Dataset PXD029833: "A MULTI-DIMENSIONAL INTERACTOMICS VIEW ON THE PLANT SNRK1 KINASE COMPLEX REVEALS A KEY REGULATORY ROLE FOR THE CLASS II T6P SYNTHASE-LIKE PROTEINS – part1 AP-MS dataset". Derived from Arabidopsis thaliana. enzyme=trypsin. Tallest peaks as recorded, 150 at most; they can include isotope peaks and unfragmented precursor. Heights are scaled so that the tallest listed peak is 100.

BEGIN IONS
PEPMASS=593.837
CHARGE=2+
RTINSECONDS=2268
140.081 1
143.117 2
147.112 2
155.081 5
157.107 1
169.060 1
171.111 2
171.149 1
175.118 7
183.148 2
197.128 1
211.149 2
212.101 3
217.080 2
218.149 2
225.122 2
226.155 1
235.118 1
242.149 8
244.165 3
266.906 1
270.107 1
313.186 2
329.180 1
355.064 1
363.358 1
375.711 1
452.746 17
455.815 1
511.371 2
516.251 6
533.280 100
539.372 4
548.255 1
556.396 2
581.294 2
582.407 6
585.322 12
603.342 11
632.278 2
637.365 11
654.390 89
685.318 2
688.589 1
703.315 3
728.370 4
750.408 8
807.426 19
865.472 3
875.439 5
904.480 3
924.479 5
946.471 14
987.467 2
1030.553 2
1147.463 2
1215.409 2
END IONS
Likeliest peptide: RVVALDPNFR
Probability correct: 98%
Modified residues: none | Molecular formula: C53H87N17O14 | Backbone bonds with an ion: 5 of 9 | Protein match: Probable alpha,alpha-trehalose-phosphate synthase [UDP-forming] 7 (TPS7, Q9LMI0) | Organism: Arabidopsis thaliana | Observed mass: 1185.659 Da | Cleavage: one end was not made by the enzyme | Order not shown by the fragments: V2-L5, P7-N8
Peaks accounted for: 143.117 int VA-CO | 157.107 y1-H2O+ | 171.111 int VA | 175.118 y1+ | 212.101 int PN | 511.371 a5+ | 516.251 y4-NH3+ | 533.280 y4+ | 539.372 b5+ | 585.322 parent-NH3++ | 637.365 b6-NH3+ | 654.390 b6+ | 865.472 b8+ | 1030.553 y9+